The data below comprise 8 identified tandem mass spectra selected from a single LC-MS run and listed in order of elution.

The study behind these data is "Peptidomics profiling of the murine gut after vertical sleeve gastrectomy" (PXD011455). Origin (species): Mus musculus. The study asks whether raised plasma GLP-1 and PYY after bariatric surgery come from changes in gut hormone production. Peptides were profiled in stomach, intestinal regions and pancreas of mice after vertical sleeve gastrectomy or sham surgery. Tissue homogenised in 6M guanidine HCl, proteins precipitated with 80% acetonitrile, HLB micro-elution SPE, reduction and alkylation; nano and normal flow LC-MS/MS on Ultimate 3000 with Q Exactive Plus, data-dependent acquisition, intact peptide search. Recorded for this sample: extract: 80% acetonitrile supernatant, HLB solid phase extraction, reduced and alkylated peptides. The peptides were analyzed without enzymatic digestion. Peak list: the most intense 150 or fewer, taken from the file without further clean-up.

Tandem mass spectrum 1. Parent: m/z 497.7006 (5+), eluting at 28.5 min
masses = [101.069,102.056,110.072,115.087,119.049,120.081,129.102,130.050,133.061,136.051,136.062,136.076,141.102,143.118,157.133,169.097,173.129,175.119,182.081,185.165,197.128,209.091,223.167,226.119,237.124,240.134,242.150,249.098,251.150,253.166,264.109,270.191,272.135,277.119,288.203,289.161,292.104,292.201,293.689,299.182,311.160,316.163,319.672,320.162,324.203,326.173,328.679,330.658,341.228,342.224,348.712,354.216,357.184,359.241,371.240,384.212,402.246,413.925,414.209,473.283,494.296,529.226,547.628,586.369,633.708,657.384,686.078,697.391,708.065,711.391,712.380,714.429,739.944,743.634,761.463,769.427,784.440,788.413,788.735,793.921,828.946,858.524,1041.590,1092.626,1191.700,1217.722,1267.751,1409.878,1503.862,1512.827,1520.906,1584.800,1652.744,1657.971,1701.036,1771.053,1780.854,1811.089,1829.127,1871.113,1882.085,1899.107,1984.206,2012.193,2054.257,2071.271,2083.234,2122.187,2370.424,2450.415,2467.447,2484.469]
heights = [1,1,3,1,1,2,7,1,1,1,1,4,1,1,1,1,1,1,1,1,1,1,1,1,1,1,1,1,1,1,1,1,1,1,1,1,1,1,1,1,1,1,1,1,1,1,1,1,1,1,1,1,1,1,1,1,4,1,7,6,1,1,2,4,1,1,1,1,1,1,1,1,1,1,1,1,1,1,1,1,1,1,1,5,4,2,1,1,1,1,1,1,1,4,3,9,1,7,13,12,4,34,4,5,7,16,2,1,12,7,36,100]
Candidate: AARDNKKTRIIPRHLQLAIRN
Posterior probability: 0.90
Monoisotopic mass: 2483.4673 Da | Matched intensity: 70% | Residues the ladder does not order: A1-R3, N5-K6, T8-R9, P12-R13
Fragment matches: H immonium = 110.072, a2 = 115.087, y1 = 133.061, int. LQ = 242.150, int. HL = 251.150, int. RI = 270.191, y2-NH3 = 272.135, y2 = 289.161, y5++ = 293.689, b3 = 299.182, b6-H2O++ = 319.672, b6-NH3++ = 320.162, b6++ = 328.679, int. AIR = 341.228, int. NKK = 371.240, b7-NH3++ = 384.212, y3 = 402.246, b4 = 414.209, y4 = 473.283, parent-NH3^5 = 494.296, y5 = 586.369, b16+++ = 633.708, y6 = 714.429, b7 = 784.440, b9 = 1041.590, y10 = 1217.722, b11 = 1267.751, b13 = 1520.906, b14 = 1657.971, y14 = 1701.036, b15 = 1771.053, y15 = 1829.127, a16 = 1871.113, b16-NH3 = 1882.085, b16 = 1899.107, a17 = 1984.206, b17 = 2012.193, y17-NH3 = 2054.257, y17 = 2071.271, b18 = 2083.234, parent = 2484.469

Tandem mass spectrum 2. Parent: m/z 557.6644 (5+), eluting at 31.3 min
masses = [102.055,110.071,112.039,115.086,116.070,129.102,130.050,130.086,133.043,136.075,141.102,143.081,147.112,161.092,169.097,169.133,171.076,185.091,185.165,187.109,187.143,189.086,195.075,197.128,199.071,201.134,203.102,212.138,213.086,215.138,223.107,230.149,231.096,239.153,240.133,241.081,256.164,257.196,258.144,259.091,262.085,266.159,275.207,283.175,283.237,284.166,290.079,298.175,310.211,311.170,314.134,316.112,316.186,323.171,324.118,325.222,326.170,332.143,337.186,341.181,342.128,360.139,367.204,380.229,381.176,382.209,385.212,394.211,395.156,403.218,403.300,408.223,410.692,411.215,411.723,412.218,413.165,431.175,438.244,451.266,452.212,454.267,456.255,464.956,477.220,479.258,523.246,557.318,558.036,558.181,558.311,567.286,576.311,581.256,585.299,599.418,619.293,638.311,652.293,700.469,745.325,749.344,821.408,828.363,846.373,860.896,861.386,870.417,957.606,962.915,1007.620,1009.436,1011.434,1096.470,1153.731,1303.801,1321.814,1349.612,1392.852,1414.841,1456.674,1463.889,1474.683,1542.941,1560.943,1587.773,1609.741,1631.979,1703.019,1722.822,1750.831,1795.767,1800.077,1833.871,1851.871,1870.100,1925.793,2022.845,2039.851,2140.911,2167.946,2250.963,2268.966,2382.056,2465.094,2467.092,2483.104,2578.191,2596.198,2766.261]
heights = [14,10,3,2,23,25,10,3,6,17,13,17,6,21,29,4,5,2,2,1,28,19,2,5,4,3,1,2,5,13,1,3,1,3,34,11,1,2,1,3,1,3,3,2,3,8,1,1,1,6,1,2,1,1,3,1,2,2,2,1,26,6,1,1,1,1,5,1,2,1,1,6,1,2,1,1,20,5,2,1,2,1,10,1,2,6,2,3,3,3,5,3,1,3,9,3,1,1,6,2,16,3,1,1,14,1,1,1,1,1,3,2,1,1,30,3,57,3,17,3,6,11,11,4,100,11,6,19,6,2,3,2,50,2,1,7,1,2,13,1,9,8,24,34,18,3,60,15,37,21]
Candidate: STLTLTKDEYERHNSYTC[+57.0215]EATHK
Posterior probability: 0.99
Monoisotopic mass: 2783.2821 Da | Matched intensity: 36% | Residues the ladder does not order: S1-T2, Y10-N14, T21-H22
Fragment matches: E immonium = 102.055, H immonium = 110.071, y1-H2O = 129.102, y1-NH3 = 130.086, C(cam) immonium = 133.043, Y immonium = 136.075, y1 = 147.112, a2 = 161.092, b2-H2O = 171.076, b2 = 189.086, y2-H2O = 266.159, b3-H2O = 284.166, int. TLT-H2O = 298.175, int. TLT = 316.186, y3-H2O = 367.204, y3 = 385.212, b4 = 403.218, y4-H2O = 438.244, y4 = 456.255, y5-H2O = 567.286, y5 = 585.299, y6 = 745.325, y20+++ = 828.363, y7 = 846.373, y15++ = 962.915, y8 = 1009.436, y16-H2O++ = 1011.434, y9 = 1096.470, y14 = 1795.767, y16-NH3 = 2022.845, y16 = 2039.851, y17 = 2167.946, y18-H2O = 2250.963, y18 = 2268.966, y19 = 2382.056, y20-H2O = 2465.094, y20 = 2483.104, y21-H2O = 2578.191, y21 = 2596.198

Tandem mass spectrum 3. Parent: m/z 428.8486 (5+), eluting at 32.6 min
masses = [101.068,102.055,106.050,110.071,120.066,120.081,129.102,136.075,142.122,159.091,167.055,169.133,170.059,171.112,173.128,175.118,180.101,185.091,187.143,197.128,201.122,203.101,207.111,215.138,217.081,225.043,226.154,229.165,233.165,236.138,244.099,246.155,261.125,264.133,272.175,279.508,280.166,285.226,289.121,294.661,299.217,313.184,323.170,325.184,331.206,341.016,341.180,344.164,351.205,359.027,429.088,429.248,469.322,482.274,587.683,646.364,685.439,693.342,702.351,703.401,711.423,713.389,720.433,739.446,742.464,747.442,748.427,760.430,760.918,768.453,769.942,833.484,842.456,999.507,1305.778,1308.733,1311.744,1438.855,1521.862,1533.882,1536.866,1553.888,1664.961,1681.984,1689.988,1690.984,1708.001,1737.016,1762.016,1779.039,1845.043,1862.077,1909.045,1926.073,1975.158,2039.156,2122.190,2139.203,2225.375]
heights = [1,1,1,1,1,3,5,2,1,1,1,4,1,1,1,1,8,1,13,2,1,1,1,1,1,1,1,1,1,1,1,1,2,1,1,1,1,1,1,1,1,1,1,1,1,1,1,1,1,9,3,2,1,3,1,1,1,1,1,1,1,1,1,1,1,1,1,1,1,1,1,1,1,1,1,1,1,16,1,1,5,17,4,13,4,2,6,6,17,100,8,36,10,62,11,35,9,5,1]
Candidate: TIM[+15.9949]PKDIQLARRIRGERA
Posterior probability: 0.90
Monoisotopic mass: 2139.2059 Da | Matched intensity: 77% | Residues the ladder does not order: I7-R12, R14-E16, R17-A18
Fragment matches: E immonium = 102.055, a2 = 187.143, b2-H2O = 197.128, b2 = 215.138, int. PK = 226.154, y2 = 246.155, int. IM[+15.9949] = 261.125, y5++ = 294.661, int. QLA = 313.184, int. PKD = 341.180, b3-H2O = 344.164, y6++ = 351.205, b6 = 702.351, y12-NH3++ = 711.423, y12 = 1438.855, y13-NH3 = 1536.866, y13 = 1553.888, y14-NH3 = 1664.961, y14 = 1681.984, y15-NH3 = 1762.016, y15 = 1779.039, y16-CH4SO = 1862.077, y16-NH3 = 1909.045, y16 = 1926.073, y17-CH4SO = 1975.158, y17 = 2039.156

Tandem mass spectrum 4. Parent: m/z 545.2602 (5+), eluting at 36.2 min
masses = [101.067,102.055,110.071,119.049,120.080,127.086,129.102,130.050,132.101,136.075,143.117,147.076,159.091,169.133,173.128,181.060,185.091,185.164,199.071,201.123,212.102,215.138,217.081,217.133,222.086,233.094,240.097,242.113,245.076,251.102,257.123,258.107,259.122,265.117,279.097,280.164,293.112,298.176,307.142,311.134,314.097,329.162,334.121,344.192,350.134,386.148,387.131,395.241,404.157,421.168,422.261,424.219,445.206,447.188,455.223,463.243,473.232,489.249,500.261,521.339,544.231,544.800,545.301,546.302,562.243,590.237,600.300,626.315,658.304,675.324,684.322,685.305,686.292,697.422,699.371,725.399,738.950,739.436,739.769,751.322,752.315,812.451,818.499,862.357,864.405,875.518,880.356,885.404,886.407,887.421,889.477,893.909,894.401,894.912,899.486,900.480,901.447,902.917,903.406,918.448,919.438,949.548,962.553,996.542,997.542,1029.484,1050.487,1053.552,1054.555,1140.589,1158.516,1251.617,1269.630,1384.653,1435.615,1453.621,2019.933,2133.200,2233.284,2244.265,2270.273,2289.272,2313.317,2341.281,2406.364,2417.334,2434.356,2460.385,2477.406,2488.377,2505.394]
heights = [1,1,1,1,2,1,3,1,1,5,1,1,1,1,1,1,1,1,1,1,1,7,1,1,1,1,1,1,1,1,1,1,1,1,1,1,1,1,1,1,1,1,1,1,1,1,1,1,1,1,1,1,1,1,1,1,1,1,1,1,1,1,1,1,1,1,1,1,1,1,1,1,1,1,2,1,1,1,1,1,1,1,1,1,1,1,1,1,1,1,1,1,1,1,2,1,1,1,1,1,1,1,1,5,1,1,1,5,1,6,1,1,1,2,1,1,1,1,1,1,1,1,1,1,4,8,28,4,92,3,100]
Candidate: QQM[+15.9949]WISKQEYDESGPSIVHRKC[+57.0215]
Posterior probability: 0.90
Monoisotopic mass: 2721.2639 Da | Matched intensity: 13% | Residues the ladder does not order: S6-K7, Q8-Y10, K21-C22
Fragment matches: E immonium = 102.055, H immonium = 110.071, Y immonium = 136.075, W immonium = 159.091, b2-NH3 = 240.097, b2 = 257.123, y2 = 307.142, b3-H2O = 386.148, b3-NH3 = 387.131, b3 = 404.157, y3 = 463.243, a4 = 562.243, b4 = 590.237, y4 = 600.300, y11-H2O++ = 626.315, y12-NH3++ = 684.322, b5-H2O = 685.305, b5-NH3 = 686.292, y5 = 699.371, y6 = 812.451, y15-H2O++ = 893.909, y7 = 899.486, y15++ = 902.917, b7 = 918.448, y8 = 996.542, y8 M+1 = 997.542, b8-NH3 = 1029.484, y9 = 1053.552, y9 M+1 = 1054.555, y10 = 1140.589, b9-NH3 = 1158.516, y11-H2O = 1251.617, y11 = 1269.630, y12 = 1384.653, b11-H2O = 1435.615, b11 = 1453.621, y17 = 2019.933

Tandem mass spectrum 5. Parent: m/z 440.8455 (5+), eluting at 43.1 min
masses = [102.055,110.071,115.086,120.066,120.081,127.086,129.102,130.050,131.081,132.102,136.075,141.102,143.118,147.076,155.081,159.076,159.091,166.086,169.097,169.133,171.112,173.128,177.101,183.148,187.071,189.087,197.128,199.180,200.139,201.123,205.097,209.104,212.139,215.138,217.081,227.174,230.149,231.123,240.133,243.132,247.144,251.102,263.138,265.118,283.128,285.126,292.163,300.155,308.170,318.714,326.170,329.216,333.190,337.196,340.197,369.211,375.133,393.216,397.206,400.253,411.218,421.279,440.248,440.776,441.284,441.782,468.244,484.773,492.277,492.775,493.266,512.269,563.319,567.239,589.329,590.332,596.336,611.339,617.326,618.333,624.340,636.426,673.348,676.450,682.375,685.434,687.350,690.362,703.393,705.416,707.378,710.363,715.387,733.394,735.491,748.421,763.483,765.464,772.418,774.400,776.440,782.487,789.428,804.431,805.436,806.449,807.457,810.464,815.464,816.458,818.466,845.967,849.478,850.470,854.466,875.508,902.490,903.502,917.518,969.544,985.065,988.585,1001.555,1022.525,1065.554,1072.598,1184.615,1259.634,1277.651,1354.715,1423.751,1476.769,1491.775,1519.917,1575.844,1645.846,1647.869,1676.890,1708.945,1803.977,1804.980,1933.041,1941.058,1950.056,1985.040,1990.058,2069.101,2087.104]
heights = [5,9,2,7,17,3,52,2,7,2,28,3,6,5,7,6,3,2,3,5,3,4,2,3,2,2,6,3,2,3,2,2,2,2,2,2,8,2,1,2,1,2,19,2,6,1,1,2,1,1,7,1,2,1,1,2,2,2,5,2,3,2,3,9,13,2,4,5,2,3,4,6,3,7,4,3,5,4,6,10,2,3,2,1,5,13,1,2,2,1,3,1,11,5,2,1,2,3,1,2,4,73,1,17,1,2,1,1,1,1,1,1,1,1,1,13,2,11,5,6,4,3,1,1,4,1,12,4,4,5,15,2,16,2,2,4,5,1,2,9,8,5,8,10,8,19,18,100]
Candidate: LPGELAKHAVSEGTKAVTKYT
Posterior probability: 0.99
Monoisotopic mass: 2199.1899 Da | Matched intensity: 36% | Residues the ladder does not order: L5-K7, S11-E12, G13-T14
Fragment matches: y1-H2O = 102.055, H immonium = 110.071, y1 = 120.066, Y immonium = 136.075, a2 = 183.148, y2-H2O = 265.118, y2 = 283.128, int. GEL = 300.155, int. HAV = 308.170, int. VTK = 329.216, int. AKH = 337.196, a4 = 369.211, y3-H2O = 393.216, b4 = 397.206, int. TKAV = 400.253, y3 = 411.218, int. PGELA = 468.244, y9++ = 484.773, b5-H2O = 492.277, y4 = 512.269, b6-H2O = 563.319, int. PGELAK = 596.336, y5 = 611.339, y6 = 682.375, b14-NH3++ = 687.350, y7 = 810.464, b9 = 917.518, y11 = 1184.615, y13 = 1354.715, y14 = 1491.775, y17 = 1803.977, y17 M+1 = 1804.980, y18 = 1933.041, y19 = 1990.058, y20-H2O = 2069.101, y20 = 2087.104

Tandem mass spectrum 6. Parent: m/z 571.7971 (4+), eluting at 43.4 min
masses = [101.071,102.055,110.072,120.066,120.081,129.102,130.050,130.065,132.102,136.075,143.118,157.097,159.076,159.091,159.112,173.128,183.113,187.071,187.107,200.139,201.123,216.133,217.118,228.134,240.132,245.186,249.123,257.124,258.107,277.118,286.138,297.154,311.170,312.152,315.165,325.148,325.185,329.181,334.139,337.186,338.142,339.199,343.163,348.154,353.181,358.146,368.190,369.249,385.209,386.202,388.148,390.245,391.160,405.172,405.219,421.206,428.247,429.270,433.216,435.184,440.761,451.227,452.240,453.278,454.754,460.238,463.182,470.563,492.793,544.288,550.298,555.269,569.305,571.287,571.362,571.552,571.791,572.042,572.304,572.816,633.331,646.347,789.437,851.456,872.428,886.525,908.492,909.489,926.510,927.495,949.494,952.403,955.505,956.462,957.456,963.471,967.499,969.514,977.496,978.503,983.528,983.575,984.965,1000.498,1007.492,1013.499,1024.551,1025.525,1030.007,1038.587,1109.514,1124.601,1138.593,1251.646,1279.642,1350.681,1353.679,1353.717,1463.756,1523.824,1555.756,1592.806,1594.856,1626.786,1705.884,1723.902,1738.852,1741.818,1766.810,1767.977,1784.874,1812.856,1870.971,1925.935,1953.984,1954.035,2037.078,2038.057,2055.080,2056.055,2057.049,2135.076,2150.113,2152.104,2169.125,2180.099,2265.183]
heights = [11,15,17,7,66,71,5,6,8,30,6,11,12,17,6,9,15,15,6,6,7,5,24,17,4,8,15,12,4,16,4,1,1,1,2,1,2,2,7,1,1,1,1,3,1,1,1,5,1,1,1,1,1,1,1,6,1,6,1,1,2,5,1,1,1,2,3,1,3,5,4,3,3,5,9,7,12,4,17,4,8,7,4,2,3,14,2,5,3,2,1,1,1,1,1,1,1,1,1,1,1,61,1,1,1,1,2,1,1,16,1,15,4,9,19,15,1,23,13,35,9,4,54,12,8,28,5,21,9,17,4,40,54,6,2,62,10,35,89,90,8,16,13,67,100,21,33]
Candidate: AGVGEFEAGISKNGQTREHALL
Posterior probability: 0.90
Monoisotopic mass: 2283.1608 Da | Matched intensity: 24% | Residues the ladder does not order: A1-V3, G4-E5, G9-I10, S11-K12, G14-E18, H19-A20
Fragment matches: a2 = 101.071, E immonium = 102.055, H immonium = 110.072, F immonium = 120.081, y1 = 132.102, a3 = 200.139, b3 = 228.134, y2 = 245.186, int. EAG = 258.107, int. VGE = 286.138, int. AGIS = 329.181, int. GEF = 334.139, int. EHA = 338.142, int. GVGE = 343.163, int. FEA = 348.154, int. EHAL = 451.227, y4 = 453.278, int. GEFE = 463.182, parent++++ = 571.791, parent++++ M+1 = 572.042, y9 = 1024.551, y10 = 1138.593, y12 = 1353.717, y14 = 1523.824, y15 = 1594.856, y16-H2O = 1705.884, y16 = 1723.902, y17 = 1870.971

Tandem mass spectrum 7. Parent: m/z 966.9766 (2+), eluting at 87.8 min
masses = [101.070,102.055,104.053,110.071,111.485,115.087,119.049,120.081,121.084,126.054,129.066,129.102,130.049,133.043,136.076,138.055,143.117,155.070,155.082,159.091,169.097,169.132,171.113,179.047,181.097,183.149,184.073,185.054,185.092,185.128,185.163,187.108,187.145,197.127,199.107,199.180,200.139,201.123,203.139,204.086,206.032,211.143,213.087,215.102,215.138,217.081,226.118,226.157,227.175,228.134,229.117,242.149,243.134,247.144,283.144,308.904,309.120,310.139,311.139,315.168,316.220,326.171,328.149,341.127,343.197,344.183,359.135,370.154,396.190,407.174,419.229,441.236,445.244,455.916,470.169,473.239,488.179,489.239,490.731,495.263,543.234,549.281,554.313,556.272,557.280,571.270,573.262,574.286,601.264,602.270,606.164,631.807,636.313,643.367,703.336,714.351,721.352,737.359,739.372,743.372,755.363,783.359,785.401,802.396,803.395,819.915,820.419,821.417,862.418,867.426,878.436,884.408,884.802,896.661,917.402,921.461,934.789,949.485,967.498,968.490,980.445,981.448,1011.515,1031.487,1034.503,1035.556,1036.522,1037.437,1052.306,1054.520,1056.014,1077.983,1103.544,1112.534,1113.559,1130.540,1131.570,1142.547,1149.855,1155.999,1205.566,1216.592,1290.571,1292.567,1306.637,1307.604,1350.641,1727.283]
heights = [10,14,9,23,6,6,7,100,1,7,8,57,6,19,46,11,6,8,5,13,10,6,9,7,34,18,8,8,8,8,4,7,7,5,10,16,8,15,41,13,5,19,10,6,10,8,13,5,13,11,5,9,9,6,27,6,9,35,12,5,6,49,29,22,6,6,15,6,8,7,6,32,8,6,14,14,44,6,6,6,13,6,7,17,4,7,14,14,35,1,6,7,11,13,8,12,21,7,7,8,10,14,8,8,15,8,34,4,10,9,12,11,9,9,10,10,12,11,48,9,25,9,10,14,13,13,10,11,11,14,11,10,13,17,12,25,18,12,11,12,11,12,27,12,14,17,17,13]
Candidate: FYPLDFTFVC[+57.0215]PTEIIA
Posterior probability: 0.99
Monoisotopic mass: 1931.9379 Da | Matched intensity: 37% | Residues the ladder does not order: F1-Y2, P3-D5, P11-E13, I15-A16
Fragment matches: E immonium = 102.055, F immonium = 120.081, F immonium M+1 = 121.084, C(cam) immonium = 133.043, Y immonium = 136.076, y2-H2O = 185.128, y2 = 203.139, a2 = 283.144, int. PTE-H2O = 310.139, b2 = 311.139, y3 = 316.220, int. PLD = 326.171, int. PTE = 328.149, int. C[+57.0215]PT-H2O = 341.127, int. TEI = 344.183, int. C[+57.0215]PT = 359.135, int. FTF = 396.190, int. FVC[+57.0215] = 407.174, int. PTEI = 441.236, int. PLDF = 473.239, int. C[+57.0215]PTE = 488.179, int. PTEII = 554.313, int. PLDFT = 574.286, b5 = 636.313, y6 = 643.367, int. PLDFTF = 721.352, b6 = 783.359, y7-H2O = 785.401, y7 = 803.395, b7 = 884.408, b8 = 1031.487, b9-H2O = 1112.534, b9 = 1130.540, b10 = 1290.571

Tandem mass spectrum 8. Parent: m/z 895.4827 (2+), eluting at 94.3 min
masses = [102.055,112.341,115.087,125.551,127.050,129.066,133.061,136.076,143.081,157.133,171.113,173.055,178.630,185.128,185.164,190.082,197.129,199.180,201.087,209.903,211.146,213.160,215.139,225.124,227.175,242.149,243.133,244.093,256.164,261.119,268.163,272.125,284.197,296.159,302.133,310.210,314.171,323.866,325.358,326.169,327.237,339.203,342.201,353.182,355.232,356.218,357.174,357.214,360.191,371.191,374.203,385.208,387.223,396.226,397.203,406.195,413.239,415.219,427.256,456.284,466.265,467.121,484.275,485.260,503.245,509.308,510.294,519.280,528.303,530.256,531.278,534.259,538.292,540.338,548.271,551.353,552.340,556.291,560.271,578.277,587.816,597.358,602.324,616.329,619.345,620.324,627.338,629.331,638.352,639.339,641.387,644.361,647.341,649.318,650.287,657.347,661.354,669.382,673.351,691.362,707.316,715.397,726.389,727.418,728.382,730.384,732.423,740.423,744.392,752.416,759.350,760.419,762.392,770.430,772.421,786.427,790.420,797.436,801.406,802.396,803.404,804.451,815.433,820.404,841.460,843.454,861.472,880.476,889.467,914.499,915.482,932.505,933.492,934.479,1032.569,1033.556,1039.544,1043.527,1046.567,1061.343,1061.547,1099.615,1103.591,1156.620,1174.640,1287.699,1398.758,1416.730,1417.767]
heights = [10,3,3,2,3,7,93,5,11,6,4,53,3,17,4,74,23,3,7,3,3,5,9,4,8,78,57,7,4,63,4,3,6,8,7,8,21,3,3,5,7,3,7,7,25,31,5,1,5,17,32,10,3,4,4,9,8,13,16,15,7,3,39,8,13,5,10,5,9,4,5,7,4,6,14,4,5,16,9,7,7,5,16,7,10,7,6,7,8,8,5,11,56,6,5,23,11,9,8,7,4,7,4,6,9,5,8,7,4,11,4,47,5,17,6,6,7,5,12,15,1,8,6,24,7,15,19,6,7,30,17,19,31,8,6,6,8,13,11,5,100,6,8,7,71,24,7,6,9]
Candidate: AAVLEYLTAEILELAGN
Posterior probability: 0.99
Monoisotopic mass: 1788.9509 Da | Matched intensity: 66% | Residues the ladder does not order: none
Fragment matches: E immonium = 102.055, a2 = 115.087, int. AG = 129.066, y1 = 133.061, Y immonium = 136.076, b2 = 143.081, int. LA-CO = 157.133, int. AV = 171.113, y2-NH3 = 173.055, int. LA = 185.128, int. VL-CO = 185.164, y2 = 190.082, int. LT-H2O = 197.129, int. IL-CO = 199.180, int. AE = 201.087, int. VL = 213.160, int. LT = 215.139, int. LE-H2O = 225.124, int. IL = 227.175, b3 = 242.149, int. LE = 243.133, y3-NH3 = 244.093, y3 = 261.119, int. AVL = 284.197, int. AEI-H2O = 296.159, int. TAE = 302.133, int. AEI = 314.171, a4 = 327.237, int. VLE = 342.201, b4 = 355.232, int. EIL = 356.218, y4-NH3 = 357.174, int. ELAG = 371.191, y4 = 374.203, int. LEY = 406.195, int. AVLE = 413.239, int. LTAE = 415.219, int. AEIL = 427.256, a5 = 456.284, b5-H2O = 466.265, b5 = 484.275, int. EILE = 485.260, y5 = 503.245, int. LEYL = 519.280, y6 = 616.329, a6 = 619.345, b6-H2O = 629.331, b6 = 647.341, a7 = 732.423, b7 = 760.419, b8-H2O = 843.454, b8 = 861.472, b9-H2O = 914.499, b9 = 932.505, a10 = 1033.556, b10-H2O = 1043.527, b10 = 1061.547, b11-H2O = 1156.620, b11 = 1174.640, b13-H2O = 1398.758